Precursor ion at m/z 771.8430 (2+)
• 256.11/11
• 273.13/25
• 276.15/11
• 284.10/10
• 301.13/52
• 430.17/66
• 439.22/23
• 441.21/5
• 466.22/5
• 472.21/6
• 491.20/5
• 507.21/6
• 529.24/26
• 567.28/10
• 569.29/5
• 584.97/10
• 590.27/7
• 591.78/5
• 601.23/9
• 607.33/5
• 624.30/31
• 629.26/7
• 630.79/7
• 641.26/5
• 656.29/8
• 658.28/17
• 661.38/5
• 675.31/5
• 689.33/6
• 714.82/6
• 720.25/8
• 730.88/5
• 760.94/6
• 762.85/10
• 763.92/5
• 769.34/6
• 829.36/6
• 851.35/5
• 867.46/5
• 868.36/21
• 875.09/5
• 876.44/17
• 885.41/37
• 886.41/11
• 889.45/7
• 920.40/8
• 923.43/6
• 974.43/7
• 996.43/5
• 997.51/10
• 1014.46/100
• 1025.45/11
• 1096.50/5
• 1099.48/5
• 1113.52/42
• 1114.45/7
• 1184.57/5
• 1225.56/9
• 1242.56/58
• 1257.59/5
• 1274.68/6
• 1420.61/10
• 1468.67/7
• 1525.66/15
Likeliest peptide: NWEVENFGQYEK (prob. 0.99)
Bonds covered: 9 of 11; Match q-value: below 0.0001; Protein's organism: Flavobacterium johnsoniae; Measured neutral mass: 1541.671 Da; Stretches of unproven order: N6-F7, E11-K12
Ion assignments: 273.13 a2, 276.15 y2, 284.10 b2-NH3, 301.13 b2, 430.17 b3, 439.22 y3, 529.24 b4, 567.28 y4, 624.30 y5, 641.26 b5-NH3, 658.28 b5, 714.82 y11++, 762.85 precursor-H2O++, 885.41 y7, 1014.46 y8, 1096.50 y9-NH3, 1113.52 y9, 1242.56 y10

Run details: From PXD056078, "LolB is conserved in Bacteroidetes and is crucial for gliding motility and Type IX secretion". The origin of the sample is Flavobacterium johnsoniae. Outer membrane fractions of Flavobacterium johnsoniae wild type and lolA1 or lolB1 deletion strains grown in rich CYE medium were compared by label-free proteomics. The aim was to see which outer membrane proteins and lipoproteins, especially gliding and Type IX secretion components, depend on LolA1 and LolB1. The enzyme used for digestion was trypsin. The data come from timsTOF Pro.